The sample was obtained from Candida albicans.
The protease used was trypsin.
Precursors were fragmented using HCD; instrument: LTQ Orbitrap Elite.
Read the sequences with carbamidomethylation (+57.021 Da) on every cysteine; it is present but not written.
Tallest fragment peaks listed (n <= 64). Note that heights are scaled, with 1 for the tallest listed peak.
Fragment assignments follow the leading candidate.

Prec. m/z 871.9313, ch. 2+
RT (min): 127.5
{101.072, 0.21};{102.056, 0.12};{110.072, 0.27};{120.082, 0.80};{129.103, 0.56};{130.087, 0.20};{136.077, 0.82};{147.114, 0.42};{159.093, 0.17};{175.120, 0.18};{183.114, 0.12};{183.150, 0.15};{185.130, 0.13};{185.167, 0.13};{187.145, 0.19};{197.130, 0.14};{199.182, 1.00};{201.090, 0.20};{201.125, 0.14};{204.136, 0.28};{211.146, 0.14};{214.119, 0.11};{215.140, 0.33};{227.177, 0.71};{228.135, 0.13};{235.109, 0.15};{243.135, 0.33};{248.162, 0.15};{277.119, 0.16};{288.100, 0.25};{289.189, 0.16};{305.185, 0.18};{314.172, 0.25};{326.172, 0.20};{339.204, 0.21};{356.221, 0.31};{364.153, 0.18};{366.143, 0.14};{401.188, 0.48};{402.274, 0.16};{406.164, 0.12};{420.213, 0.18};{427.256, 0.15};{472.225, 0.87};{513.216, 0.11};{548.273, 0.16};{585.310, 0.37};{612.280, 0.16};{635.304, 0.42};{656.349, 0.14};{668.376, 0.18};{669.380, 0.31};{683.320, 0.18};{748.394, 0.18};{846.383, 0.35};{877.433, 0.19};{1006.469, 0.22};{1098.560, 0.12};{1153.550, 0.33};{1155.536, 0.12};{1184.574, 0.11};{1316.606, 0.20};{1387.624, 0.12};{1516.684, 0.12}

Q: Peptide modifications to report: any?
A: None.

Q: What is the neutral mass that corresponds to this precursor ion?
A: 1741.848 Da. Working: subtract the proton mass 1.00728 from the m/z, then multiply by 2.

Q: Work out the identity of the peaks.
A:
y1 147.114
y2 204.136
y3 305.185
y4 420.213
y5 548.273
y6 635.304
y7 748.394
y8 877.433
y9 1006.469
y10 1153.550
y11 1316.606
y12 1387.624
y13 1516.684
b2 227.177
b3 356.221
b4 427.256
y1-H2O 129.103
y1-NH3 130.087
a2 199.182
IS-H2O internal 183.114
EA internal 201.090
IS internal 201.125
LE-CO internal 215.140
AY internal 235.109
LE internal 243.135
FE internal 277.119
LEA internal 314.172
EAY internal 364.153
FEE internal 406.164
immonium Q 101.072
immonium E 102.056
immonium F 120.082
immonium Y 136.077

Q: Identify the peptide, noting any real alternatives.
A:
- LLEAYFEEISQDTGK (near certain)